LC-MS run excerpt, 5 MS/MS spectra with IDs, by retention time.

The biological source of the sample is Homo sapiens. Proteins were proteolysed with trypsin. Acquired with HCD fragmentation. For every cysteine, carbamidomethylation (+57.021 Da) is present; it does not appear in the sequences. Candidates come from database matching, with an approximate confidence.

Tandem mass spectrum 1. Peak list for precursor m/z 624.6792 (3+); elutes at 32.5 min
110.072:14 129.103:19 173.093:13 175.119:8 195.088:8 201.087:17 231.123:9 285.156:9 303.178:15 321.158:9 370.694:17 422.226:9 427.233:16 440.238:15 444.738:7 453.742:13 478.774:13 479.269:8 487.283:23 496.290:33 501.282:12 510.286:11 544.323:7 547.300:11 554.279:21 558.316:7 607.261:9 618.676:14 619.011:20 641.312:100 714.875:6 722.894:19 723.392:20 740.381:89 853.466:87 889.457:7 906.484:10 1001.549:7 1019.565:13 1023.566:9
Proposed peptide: EAVKHGLNGILVSNHGAR
Assignment confidence: 0.99
Assignments: 110.072 [immonium H]; 173.093 [a2]; 175.119 [y1]; 195.088 [int HG]; 201.087 [b2]; 285.156 [int GLN]; 303.178 [y3]; 321.158 [y6²⁺]; 370.694 [y7²⁺]; 422.226 [y4-H2O]; 427.233 [y8²⁺]; 440.238 [y4]; 444.738 [b9-H2O²⁺]; 453.742 [b9²⁺]; 501.282 [b10-H2O²⁺]; 510.286 [b10²⁺]; 547.300 [b5-H2O]; 554.279 [y5]; 558.316 [b11-NH3²⁺]; 618.676 [precursor-H2O³⁺]; 619.011 [precursor-H2O³⁺ iso1]; 641.312 [y6]; 722.894 [y14²⁺]; 723.392 [y14²⁺ iso1]; 740.381 [y7]; 853.466 [y8]; 889.457 [b9-NH3]; 906.484 [b9]; 1001.549 [b10-H2O]; 1019.565 [b10]; 1023.566 [y10]

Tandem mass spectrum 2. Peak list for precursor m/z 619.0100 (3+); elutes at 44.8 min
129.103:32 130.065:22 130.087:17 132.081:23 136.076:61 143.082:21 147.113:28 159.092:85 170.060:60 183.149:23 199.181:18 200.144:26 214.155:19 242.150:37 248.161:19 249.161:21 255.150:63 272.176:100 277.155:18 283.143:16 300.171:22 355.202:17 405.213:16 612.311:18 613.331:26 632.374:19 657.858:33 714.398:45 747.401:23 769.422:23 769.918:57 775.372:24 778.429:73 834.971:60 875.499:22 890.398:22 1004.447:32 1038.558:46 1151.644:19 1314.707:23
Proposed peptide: WLQLYIYKDREVTK
Assignment confidence: 0.99
Assignments: 129.103 [y1-H2O]; 130.087 [y1-NH3]; 136.076 [immonium Y]; 147.113 [y1]; 159.092 [immonium W]; 214.155 [int LQ-CO]; 242.150 [int LQ]; 248.161 [y2]; 249.161 [int LY-CO]; 272.176 [a2]; 277.155 [int LY]; 300.171 [b2]; 405.213 [int QLY]; 613.331 [precursor-NH3³⁺]; 632.374 [y5]; 657.858 [y10²⁺]; 714.398 [y11²⁺]; 747.401 [y6]; 769.422 [y12-H2O²⁺]; 769.918 [y12-NH3²⁺]; 778.429 [y12²⁺]; 834.971 [y13²⁺]; 875.499 [y7]; 1038.558 [y8]; 1151.644 [y9]; 1314.707 [y10]

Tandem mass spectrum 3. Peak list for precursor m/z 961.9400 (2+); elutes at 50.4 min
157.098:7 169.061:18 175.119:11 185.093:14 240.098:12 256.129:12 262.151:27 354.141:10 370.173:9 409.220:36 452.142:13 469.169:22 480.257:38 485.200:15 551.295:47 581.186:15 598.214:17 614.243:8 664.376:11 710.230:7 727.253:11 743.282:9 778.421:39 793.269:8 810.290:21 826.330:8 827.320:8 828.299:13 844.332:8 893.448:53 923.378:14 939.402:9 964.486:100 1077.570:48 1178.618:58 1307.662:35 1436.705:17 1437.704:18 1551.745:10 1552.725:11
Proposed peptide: (ac)-SGANDEETLADNIAAFSR
Assignment confidence: 0.99
Assignments: 169.061 [b2-H2O]; 175.119 [y1]; 240.098 [b3-H2O]; 262.151 [y2]; 354.141 [b4-H2O]; 409.220 [y3]; 469.169 [b5-H2O]; 480.257 [y4]; 551.295 [y5]; 598.214 [b6-H2O]; 664.376 [y6]; 727.253 [b7-H2O]; 778.421 [y7]; 828.299 [b8-H2O]; 893.448 [y8]; 964.486 [y9]; 1077.570 [y10]; 1178.618 [y11]; 1307.662 [y12]; 1436.705 [y13]; 1437.704 [y13 iso1]; 1551.745 [y14]

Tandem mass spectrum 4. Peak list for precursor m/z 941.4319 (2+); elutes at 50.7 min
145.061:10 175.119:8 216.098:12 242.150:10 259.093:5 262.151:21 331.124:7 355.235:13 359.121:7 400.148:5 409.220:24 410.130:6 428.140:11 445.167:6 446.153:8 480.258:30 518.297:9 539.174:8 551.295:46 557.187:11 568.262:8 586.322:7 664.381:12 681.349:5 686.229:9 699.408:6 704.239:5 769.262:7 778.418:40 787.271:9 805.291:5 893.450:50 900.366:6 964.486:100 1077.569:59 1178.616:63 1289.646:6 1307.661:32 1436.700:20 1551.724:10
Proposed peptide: SGAN(deam)DEETLADNIAAFSR
Assignment confidence: 0.99
Assignments: 145.061 [b2]; 175.119 [y1]; 216.098 [b3]; 259.093 [int EE]; 262.151 [y2]; 331.124 [b4]; 359.121 [int GAN(deam)D]; 409.220 [y3]; 428.140 [b5-H2O]; 446.153 [b5]; 480.258 [y4]; 551.295 [y5]; 557.187 [b6-H2O]; 664.381 [y6]; 686.229 [b7-H2O]; 704.239 [b7]; 778.418 [y7]; 787.271 [b8-H2O]; 805.291 [b8]; 893.450 [y8]; 900.366 [b9-H2O]; 964.486 [y9]; 1077.569 [y10]; 1178.616 [y11]; 1289.646 [y12-H2O]; 1307.661 [y12]; 1436.700 [y13]; 1551.724 [y14]

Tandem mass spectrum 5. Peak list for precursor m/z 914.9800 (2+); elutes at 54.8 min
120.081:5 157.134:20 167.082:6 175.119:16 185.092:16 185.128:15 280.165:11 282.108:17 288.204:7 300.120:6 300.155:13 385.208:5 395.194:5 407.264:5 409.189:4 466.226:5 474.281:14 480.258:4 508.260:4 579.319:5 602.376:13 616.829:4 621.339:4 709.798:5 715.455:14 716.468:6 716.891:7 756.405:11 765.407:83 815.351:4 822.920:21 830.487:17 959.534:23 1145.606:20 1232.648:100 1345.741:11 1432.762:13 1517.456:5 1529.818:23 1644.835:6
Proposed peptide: AIDPSISWEDIKWLR
Assignment confidence: 0.90
Assignments: 157.134 [a2]; 167.082 [int PS-H2O]; 175.119 [y1]; 185.092 [int PS]; 185.128 [b2]; 282.108 [int DPS-H2O]; 288.204 [y2]; 300.120 [int DPS]; 300.155 [b3]; 385.208 [int PSIS]; 466.226 [b5-H2O]; 474.281 [y3]; 579.319 [b6-H2O]; 602.376 [y4]; 616.829 [y9²⁺]; 715.455 [y5]; 716.891 [y11²⁺]; 756.405 [y12-H2O²⁺]; 765.407 [y12²⁺]; 822.920 [y13²⁺]; 830.487 [y6]; 959.534 [y7]; 1145.606 [y8]; 1232.648 [y9]; 1345.741 [y10]; 1432.762 [y11]; 1529.818 [y12]; 1644.835 [y13]